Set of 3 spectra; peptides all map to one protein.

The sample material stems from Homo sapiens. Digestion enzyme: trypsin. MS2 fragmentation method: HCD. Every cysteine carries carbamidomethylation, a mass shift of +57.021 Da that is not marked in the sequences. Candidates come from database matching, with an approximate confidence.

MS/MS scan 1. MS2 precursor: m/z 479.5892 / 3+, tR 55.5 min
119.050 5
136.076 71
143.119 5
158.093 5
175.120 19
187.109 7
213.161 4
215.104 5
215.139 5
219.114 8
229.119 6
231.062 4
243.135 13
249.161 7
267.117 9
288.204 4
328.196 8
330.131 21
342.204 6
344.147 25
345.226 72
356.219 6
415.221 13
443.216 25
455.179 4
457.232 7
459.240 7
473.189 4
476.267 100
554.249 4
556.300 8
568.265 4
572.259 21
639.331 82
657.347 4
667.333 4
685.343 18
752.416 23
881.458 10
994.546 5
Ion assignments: 175.120 [y(1) +R]; 288.204 [y(2) +I]; 345.226 [y(3) +G]; 476.267 [y(4) +M]; 639.331 [y(5) +Y]; 752.416 [y(6) +L]; 881.458 [y(7) +E]; 994.546 [y(8) +L]; 229.119 [b(2) +ID]; 344.147 [b(3) +D]; 443.216 [b(4) +V]; 556.300 [b(5) +L]; 685.343 [b(6) +E]; 158.093 [y(1)-NH3]; 328.196 [y(3)-NH3]; 459.240 [y(4)-NH3]; 667.333 [b(6)-H2O]; 415.221 [a(4)]; 657.347 [a(6)]; 187.109 [int DV-CO]; 213.161 [int VL]; 215.104 [int DV]; 215.139 [int LE-CO]; 231.062 [int DD]; 243.135 [int LE]; 330.131 [int DDV]; 342.204 [int VLE]; 356.219 [int LEL]; 457.232 [int DVLE]; 136.076 [immonium Y]
Possible peptides:
- IDDVLELYMGIR - 99%

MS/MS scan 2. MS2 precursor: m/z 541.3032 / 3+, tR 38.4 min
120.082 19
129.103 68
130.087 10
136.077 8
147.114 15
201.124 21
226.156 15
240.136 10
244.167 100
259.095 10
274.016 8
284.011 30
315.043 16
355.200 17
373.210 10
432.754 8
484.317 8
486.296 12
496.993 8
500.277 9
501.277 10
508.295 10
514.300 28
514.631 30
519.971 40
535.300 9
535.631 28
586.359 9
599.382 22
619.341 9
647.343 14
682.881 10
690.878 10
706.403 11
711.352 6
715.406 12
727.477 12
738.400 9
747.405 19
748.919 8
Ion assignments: 147.114 [y(1) +K]; 244.167 [y(2) +P]; 373.210 [y(3) +E]; 486.296 [y(4) +I]; 599.382 [y(5) +L]; 727.477 [y(6) +K]; 682.881 [y(11)^2]; 747.405 [y(12)^2 +E]; 500.277 [b(4)]; 647.343 [b(5) +F]; 738.400 [b(12)^2]; 129.103 [y(1)-H2O]; 130.087 [y(1)-NH3]; 226.156 [y(2)-H2O]; 355.200 [y(3)-H2O]; 715.406 [y(12)-CH4SO^2]; 240.136 [b(2)-H2O]; 519.971 [parent-CH4SO^3]; 535.300 [parent-H2O^3]; 535.631 [parent-NH3^3]; 259.095 [int EE]; 484.317 [int KLIE]; 120.082 [immonium F]
Possible peptides:
- KEELFTM[+15.9949]KLIEPK - 99%

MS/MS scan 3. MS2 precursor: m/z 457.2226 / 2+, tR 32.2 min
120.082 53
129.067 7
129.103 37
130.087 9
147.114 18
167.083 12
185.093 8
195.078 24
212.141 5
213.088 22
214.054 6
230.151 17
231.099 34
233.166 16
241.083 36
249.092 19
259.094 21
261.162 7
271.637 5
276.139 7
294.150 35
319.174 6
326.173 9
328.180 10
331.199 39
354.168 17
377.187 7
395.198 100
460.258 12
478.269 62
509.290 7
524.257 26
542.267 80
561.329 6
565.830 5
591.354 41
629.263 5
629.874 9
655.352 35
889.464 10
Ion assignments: 147.114 [y(1) +K]; 294.150 [y(2) +M[+15.9949]]; 395.198 [y(3) +T]; 542.267 [y(4) +F]; 271.637 [y(4)^2]; 655.352 [y(5) +L]; 328.180 [y(5)^2]; 259.094 [b(2) +EE]; 129.103 [y(1)-H2O]; 130.087 [y(1)-NH3]; 230.151 [y(2)-CH4SO]; 276.139 [y(2)-H2O]; 331.199 [y(3)-CH4SO]; 377.187 [y(3)-H2O]; 478.269 [y(4)-CH4SO]; 524.257 [y(4)-H2O]; 591.354 [y(5)-CH4SO]; 319.174 [y(5)-H2O^2]; 241.083 [b(2)-H2O]; 354.168 [b(3)-H2O]; 231.099 [a(2)]; 233.166 [int LF-CO]; 249.092 [int TM[+15.9949]]; 261.162 [int LF]; 120.082 [immonium F]
Possible peptides:
- EELFTM[+15.9949]K - 99%

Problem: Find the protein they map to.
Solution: PDZ domain-containing protein GIPC2 (GIPC2, Q8TF65).

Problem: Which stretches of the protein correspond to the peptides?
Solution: KEELFTMKLIEPK (187-199), EELFTMK (188-194), IDDVLELYMGIR (250-261).

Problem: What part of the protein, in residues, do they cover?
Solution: Residues covered: 25; residues in the protein: 315; coverage: 8%.